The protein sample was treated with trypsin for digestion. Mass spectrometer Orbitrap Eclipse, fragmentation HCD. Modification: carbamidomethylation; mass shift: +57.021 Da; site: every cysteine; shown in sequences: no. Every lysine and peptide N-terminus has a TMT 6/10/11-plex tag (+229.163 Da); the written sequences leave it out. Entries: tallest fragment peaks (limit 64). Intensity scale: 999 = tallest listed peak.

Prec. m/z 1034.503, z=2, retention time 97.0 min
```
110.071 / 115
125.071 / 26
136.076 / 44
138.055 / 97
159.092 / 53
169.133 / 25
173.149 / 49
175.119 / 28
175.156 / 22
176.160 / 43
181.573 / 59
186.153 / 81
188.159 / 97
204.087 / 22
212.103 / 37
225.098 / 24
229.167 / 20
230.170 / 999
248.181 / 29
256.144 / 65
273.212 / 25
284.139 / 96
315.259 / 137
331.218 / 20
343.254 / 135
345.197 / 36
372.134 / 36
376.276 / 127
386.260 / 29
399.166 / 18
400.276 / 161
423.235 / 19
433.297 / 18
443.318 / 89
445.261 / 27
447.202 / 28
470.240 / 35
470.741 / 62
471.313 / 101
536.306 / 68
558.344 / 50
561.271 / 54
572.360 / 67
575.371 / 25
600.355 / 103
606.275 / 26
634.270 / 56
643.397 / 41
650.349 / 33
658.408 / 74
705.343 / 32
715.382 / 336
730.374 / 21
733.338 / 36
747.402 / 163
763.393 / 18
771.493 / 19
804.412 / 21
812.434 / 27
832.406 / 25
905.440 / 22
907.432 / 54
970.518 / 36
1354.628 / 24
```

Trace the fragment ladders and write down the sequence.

The precursor's neutral mass is 2066.991 Da, given m/z 1034.503 and charge 2+.

y series, C-terminal end first, starting from the mass of water plus a proton (19.018):
y1 376.276: +357.258 = K(+229.16)
y2 536.306: +160.030 = C(+57.02)
y3 650.349: +114.043 = N
y4 747.402: +97.053 = P
y5 907.432: +160.030 = C(+57.02)
From the last y ion up to MH+: 1160.57 = an unread stretch

b series, read from the N-terminus, beginning at a proton (1.007):
b1 343.254: +342.247 = L/I with the terminal +229.16
b2 400.276: +57.022 = G
b3 471.313: +71.037 = A
b4 600.355: +129.042 = E
b5 715.382: +115.027 = D
b6 812.434: +97.052 = P

Given the precursor mass, the b ion at 812.434 and the y ion at 907.432 break bonds that are 349.14 apart: a mass that would fit W + Y

So far the sequence reads LGAEDP[349.14]CPNCK, with masses in place of the unread parts. Leu and Ile weigh the same, so both are written L.

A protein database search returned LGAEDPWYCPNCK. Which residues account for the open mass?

Gap 349.14 -> WY (349.143)
Whole peptide: calculated 2066.996 Da, measured 2066.991.

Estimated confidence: 99%
Explained peaks: 136.08 (imm Y), 159.09 (imm W), 230.17 (whole tag), 315.26 (a1), 343.25 (b1), 372.13 (CPN internal), 376.28 (y1), 399.17 (DPW internal), 400.28 (b2), 443.32 (a3), 447.20 (PWY internal), 471.31 (b3), 536.31 (y2), 572.36 (a4), 600.36 (b4), 650.35 (y3), 715.38 (b5), 730.37 (y4-17), 747.40 (y4), 812.43 (b6), 907.43 (y5)